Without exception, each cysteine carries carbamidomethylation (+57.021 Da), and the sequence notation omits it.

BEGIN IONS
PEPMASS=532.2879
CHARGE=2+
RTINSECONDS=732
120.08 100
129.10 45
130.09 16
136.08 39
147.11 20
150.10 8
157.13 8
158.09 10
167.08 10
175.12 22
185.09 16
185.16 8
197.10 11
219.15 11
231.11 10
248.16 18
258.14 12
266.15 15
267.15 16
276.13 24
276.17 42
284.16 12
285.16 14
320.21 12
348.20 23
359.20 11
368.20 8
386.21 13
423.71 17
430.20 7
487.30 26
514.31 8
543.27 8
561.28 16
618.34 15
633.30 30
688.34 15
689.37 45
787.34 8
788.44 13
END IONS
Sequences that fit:
1. GAFVAMPSRK	very high
Monoisotopic mass: 1062.5644 Da | Cleavages seen: 5 of 9 | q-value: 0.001 | Protein match: Putative septation protein SpoVG (spoVG, Q1PZC8) | Residues: 45-54 | Species: Kuenenia stuttgartiensis | Precursor neutral mass: 1062.561 Da | Order taken from the database: G1-F3, P7-R9
Fragment ions: 120.08 [Imm-F], 129.10 [y1-H2O], 130.09 [y1-NH3], 147.11 [y1], 276.13 [b3], 386.21 [y7-NH3^2], 487.30 [y4], 618.34 [y5], 689.37 [y6], 788.44 [y7]

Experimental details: The study's record names Candidatus Kuenenia stuttgartensis and Candidatus Brocadia sapporoensis. Sample conditions: material: enrichment culture biomass. Digest: trypsin. Instrument: Q Exactive, HCD.